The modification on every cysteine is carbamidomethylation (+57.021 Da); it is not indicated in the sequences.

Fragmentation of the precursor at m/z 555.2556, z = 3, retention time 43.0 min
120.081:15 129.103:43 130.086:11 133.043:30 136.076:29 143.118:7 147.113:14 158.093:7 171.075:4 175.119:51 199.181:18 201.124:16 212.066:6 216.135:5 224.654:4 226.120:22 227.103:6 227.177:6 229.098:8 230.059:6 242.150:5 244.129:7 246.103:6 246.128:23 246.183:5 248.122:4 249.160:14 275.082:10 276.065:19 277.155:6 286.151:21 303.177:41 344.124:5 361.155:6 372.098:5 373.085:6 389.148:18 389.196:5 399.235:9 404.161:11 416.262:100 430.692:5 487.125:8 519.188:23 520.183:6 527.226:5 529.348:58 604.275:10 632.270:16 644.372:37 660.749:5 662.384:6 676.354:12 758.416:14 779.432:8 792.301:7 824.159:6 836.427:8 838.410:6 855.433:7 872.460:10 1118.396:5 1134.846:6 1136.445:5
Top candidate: DKCDICNNDIIQR - 0.98
Modifications: only the fixed ones
Formula: C65H110N22O25S2
Monoisotopic mass: 1662.7454 Da
Share of listed intensity explained: 63%
Fragment assignments: 175.119 is y_1, 303.177 is y_2, 416.262 is y_3, 529.348 is y_4, 644.372 is y_5, 758.416 is y_6, 872.460 is y_7, 244.129 is b_2, 404.161 is b_3, 519.188 is b_4, 632.270 is b_5, 792.301 is b_6, 158.093 is y_1-NH3, 286.151 is y_2-NH3, 399.235 is y_3-NH3, 855.433 is y_7-NH3, 226.120 is b_2-H2O, 227.103 is b_2-NH3, 1118.396 is b_9-NH3, 216.135 is a_2, 604.275 is a_5, 199.181 is int II-CO, 227.177 is int II, 242.150 is int IQ, 275.082 is int CN, 276.065 is int CD, 389.148 is int CDI, 133.043 is immonium C(cam)

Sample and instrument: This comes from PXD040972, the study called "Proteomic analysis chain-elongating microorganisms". Conditions of this sample: organism: Clostridium kluyveri-dominated enrichment culture; material: cell pellet; medium: mineral medium. The digestion used trypsin. The instrument was Q Exactive, and the fragmentation method was HCD.